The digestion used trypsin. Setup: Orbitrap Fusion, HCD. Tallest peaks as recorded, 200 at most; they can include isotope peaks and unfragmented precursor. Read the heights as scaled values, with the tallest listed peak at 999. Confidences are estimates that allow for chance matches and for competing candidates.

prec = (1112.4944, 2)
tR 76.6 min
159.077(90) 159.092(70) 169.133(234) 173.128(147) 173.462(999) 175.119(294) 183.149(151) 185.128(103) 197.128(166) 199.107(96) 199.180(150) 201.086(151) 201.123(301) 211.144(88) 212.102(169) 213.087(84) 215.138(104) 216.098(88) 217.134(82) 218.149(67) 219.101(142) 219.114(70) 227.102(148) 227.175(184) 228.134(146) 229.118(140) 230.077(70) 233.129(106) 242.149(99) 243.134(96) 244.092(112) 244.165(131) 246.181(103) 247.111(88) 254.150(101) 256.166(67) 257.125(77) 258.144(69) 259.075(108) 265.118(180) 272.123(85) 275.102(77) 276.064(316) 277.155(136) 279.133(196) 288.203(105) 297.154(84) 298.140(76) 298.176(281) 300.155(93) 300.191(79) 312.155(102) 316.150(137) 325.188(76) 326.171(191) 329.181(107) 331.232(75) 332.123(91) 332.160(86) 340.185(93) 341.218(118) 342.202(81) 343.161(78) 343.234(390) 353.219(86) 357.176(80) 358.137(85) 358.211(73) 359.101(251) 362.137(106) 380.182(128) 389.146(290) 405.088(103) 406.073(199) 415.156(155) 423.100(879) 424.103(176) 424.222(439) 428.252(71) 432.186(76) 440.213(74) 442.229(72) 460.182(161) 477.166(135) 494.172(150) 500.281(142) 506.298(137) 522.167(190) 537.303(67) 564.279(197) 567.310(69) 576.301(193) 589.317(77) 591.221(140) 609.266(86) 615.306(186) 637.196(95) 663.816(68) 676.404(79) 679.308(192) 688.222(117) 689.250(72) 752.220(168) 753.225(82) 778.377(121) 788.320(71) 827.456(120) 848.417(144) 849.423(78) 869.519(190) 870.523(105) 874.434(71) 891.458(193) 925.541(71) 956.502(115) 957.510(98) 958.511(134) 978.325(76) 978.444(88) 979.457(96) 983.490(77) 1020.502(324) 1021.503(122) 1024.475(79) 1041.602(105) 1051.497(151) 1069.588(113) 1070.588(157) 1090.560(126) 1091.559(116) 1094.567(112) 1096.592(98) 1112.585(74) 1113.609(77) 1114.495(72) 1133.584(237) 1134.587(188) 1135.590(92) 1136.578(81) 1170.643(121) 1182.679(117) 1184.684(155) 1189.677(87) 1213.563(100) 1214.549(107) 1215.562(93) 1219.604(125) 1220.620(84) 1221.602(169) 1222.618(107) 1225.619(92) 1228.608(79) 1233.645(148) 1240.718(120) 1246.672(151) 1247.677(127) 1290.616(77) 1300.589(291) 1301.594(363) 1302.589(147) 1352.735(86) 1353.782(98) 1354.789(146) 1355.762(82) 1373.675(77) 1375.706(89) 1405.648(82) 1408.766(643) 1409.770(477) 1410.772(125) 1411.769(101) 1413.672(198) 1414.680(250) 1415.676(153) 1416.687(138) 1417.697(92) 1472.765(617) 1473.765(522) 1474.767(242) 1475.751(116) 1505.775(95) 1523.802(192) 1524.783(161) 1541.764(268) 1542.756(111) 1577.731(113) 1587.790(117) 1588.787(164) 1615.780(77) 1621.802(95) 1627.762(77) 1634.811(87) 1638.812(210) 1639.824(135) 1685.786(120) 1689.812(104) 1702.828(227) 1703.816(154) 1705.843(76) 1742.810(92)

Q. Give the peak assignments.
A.
- 175.119: y1
- 276.064: b2
- 288.203: y2
- 340.185: internal PEL
- 342.202: internal ELV
- 359.101: b3-CH4SO
- 362.137: internal DM(ox)V
- 405.088: b3-H2O
- 423.100: b3
- 424.103: b3 isotope
- 477.166: internal DM(ox)VD
- 494.172: a4
- 500.281: y4-CH4SO
- 522.167: b4
- 564.279: y4
- 615.306: y5-CH4SO
- 637.196: b5
- 679.308: y5
- 688.222: b6-CH4SO
- 752.220: b6
- 753.225: b6 isotope
- 778.377: y6
- 827.456: y7-CH4SO
- 874.434: y7-NH3
- 891.458: y7
- 956.502: y8-CH4SO
- 957.510: y8-CH4SO isotope
- 978.325: b8
- 1020.502: y8
- 1021.503: y8 isotope
- 1069.588: y9-CH4SO
- 1133.584: y9
- 1134.587: y9 isotope
- 1135.590: y9 2nd isotope
- 1182.679: y10-CH4SO
- 1246.672: y10
- 1247.677: y10 isotope
- 1375.706: y11
- 1408.766: y12-CH4SO
- 1409.770: y12-CH4SO isotope
- 1410.772: y12-CH4SO 2nd isotope
- 1411.769: y12-CH4SO 3rd isotope
- 1472.765: y12
- 1473.765: y12 isotope
- 1474.767: y12 2nd isotope
- 1523.802: y13-CH4SO
- 1587.790: y13
- 1588.787: y13 isotope
- 1638.812: y14-CH4SO
- 1639.824: y14-CH4SO isotope
- 1685.786: y14-NH3
- 1702.828: y14

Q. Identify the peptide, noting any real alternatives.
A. C(cam)DM(ox)VDDPELLELVDM(ox)EIR [confident, 99%]

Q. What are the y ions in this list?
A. y1, y2, y4, y5, y6, y7, y8, y9, y10, y11, y12, y13 and y14.